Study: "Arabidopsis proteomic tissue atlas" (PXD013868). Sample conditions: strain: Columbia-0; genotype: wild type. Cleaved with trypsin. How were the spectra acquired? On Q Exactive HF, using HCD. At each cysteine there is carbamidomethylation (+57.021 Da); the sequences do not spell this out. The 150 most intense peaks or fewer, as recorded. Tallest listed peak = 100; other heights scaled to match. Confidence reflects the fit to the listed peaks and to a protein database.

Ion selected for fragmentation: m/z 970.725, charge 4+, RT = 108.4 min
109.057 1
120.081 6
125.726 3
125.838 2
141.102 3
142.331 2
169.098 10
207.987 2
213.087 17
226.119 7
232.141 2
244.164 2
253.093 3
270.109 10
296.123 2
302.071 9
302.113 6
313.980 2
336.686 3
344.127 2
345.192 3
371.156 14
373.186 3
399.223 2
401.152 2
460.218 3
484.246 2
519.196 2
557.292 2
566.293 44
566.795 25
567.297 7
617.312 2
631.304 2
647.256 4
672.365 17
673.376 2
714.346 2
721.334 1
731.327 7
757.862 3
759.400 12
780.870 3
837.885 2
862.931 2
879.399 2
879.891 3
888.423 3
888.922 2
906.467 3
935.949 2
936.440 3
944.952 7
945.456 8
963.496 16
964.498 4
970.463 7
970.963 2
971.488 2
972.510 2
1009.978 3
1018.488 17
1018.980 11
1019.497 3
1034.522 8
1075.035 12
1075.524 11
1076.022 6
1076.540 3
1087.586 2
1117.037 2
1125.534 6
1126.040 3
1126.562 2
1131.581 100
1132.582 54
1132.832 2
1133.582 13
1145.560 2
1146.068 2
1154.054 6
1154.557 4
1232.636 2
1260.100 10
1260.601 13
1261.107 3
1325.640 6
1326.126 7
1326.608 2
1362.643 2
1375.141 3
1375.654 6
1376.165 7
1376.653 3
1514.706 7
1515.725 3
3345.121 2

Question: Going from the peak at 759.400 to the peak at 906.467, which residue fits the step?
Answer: Observed difference: 147.067. Matching residue: phenylalanine (F). Residue mass: 147.068.

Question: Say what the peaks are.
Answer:
* 120.081 = imm F
* 141.102 = internal-PA-CO
* 169.098 = internal-PA
* 213.087 = internal-PD
* 226.119 = internal-QP
* 232.141 = y_2
* 253.093 = b_2
* 270.109 = internal-GPD
* 336.686 = y_6(2+)
* 344.127 = internal-PDM
* 371.156 = internal-TGPD
* 373.186 = internal-QPF
* 401.152 = internal-GPDM
* 460.218 = internal-PAGFS
* 519.196 = b_4
* 557.292 = y_11-H2O(2+)
* 566.293 = y_11(2+)
* 566.795 = y_11(2+) M+1
* 567.297 = y_11(2+) M+2
* 647.256 = b_5
* 672.365 = y_6
* 731.327 = b_14(2+)
* 759.400 = y_7
* 780.870 = b_15(2+)
* 837.885 = b_16(2+)
* 879.399 = b_17-H2O(2+)
* 879.891 = b_17-NH3(2+)
* 888.423 = b_17(2+)
* 888.922 = b_17(2+) M+1
* 906.467 = y_8
* 935.949 = b_18-H2O(2+)
* 936.440 = b_18-NH3(2+)
* 944.952 = b_18(2+)
* 945.456 = b_18(2+) M+1
* 963.496 = y_9
* 964.498 = y_9 M+1
* 1009.978 = b_19-NH3(2+)
* 1018.488 = b_19(2+)
* 1034.522 = y_10
* 1075.035 = b_20(2+)
* 1117.037 = b_21-NH3(2+)
* 1125.534 = b_21(2+)
* 1126.040 = b_21(2+) M+1
* 1131.581 = y_11
* 1132.582 = y_11 M+1
* 1133.582 = y_11 M+2
* 1145.560 = b_33(3+)
* 1154.054 = b_22(2+)
* 1154.557 = b_22(2+) M+1
* 1260.100 = b_24(2+)
* 1260.601 = b_24(2+) M+1
* 1261.107 = b_24(2+) M+2
* 1325.640 = b_25(2+)
* 1375.141 = b_26(2+)
* 1375.654 = b_26(2+) M+1
* 1376.165 = b_26(2+) M+2

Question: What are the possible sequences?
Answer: HDEHQPFVSGNGGVVNTIFITGPDMVPAGFSPETLGR, secure

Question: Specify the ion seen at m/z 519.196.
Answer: The peak at m/z 519.196 comes from b_4, that is, the first 4 residues (HDEH), charge 1+.

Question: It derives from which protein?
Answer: Sucrose nonfermenting 4-like protein (SNF4, Q944A6), residues 82 to 118 (other genes whose proteins hold it: 2).